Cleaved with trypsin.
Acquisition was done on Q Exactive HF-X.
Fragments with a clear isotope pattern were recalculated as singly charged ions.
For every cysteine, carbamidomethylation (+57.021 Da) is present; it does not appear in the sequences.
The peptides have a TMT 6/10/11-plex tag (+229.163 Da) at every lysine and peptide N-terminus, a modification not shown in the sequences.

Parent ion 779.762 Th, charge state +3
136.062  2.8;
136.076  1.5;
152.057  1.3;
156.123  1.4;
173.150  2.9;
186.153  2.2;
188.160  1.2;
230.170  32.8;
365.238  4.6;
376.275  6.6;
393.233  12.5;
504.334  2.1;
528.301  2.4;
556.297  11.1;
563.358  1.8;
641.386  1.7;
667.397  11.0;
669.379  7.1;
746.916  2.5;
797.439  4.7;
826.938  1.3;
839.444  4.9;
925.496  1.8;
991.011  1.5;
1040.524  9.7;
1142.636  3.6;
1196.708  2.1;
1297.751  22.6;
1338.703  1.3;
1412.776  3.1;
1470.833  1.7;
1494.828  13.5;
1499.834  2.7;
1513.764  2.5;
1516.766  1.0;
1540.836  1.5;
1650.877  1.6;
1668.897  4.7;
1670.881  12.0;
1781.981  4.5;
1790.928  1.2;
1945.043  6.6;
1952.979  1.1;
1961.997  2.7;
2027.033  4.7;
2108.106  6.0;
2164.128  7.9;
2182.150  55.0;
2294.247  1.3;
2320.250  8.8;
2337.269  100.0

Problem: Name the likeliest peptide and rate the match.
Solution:
1. YYIQQDTKGDYQK [99%]

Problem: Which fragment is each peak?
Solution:
| m/z | ion |
|---|---|
| 2337.269 | precursor |
| 230.170 | whole tag |
| 1297.751 | y7 |
| 393.233 | b1 |
| 1670.881 | b10 |
| 556.297 | b2 |
| 667.397 | y3 |
| 1040.524 | b6 |
| 669.379 | b3 |
| 1945.043 | y12 |
| 376.275 | y1 |
| 839.444 | y5 |
| 1668.897 | y10 |
| 797.439 | b4 |
| 365.238 | a1 |
| 1781.981 | y11 |
| 1412.776 | y8 |
| 1961.997 | b12 |
| 528.301 | a2 |
| 504.334 | y2 |
| 1196.708 | y6 |
| 925.496 | b5 |
| 641.386 | a3 |
| 1650.877 | y10-H2O |
| 136.076 | imm Y |
| 1540.836 | y9 |
| 826.938 | b10-H2O^2 |

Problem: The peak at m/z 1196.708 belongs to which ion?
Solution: Ion: y6. m/z: 1196.708. Corresponds to the last 6 residues (KGDYQK), charge 1+.

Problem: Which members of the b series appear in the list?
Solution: b1, b2, b3, b4, b5, b6, b10 and b12.

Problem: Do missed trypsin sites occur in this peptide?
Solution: Yes; the enzyme missed 1, after K8.

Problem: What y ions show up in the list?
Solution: y1, y2, y3, y5, y6, y7, y8, y9, y10, y11 and y12.